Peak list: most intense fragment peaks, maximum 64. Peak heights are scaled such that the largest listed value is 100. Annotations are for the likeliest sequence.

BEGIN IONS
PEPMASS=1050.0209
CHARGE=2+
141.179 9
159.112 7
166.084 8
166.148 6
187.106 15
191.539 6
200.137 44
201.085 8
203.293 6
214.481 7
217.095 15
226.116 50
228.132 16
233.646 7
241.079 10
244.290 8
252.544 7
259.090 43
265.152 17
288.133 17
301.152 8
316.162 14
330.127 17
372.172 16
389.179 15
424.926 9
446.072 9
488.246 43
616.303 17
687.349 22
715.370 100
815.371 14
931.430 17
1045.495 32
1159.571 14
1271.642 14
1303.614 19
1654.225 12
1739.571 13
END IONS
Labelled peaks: [(166.084, "y_1"), (265.152, "y_2"), (228.132, "b_2"), (616.303, "b_5"), (715.370, "b_6"), (1271.642, "b_11"), (200.137, "a_2"), (330.127, "internal-EEA"), (372.172, "internal-LEE"), (389.179, "internal-PQY"), (488.246, "internal-PQYV")]
Best match: NLPQYVSNELLEEAFSVF, 90%
Elemental formula: C97H143N21O31 | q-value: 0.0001 | Species: Homo sapiens | Neutral mass: 2098.027 Da | Stretches of unproven order: N1-L2, P3-Y5, S7-L11, E12-S16

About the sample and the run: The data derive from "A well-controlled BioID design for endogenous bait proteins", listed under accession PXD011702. The sample was sourced from Homo sapiens. Conditions of this sample: strain: HCT116; material: cells; treatment: doxorubicin and biotin; dose: doxorubicin 1 µM; biotin 50 µM; time: 24 h; medium: McCoy's 5A with dialyzed FBS; extract: streptavidin enrichment of biotinylated proteins. Peptides were generated by digestion with trypsin. Mass spectrometer: Q Exactive. Fragment m/z values are singly charged equivalents where a charge could be assigned, and as recorded otherwise.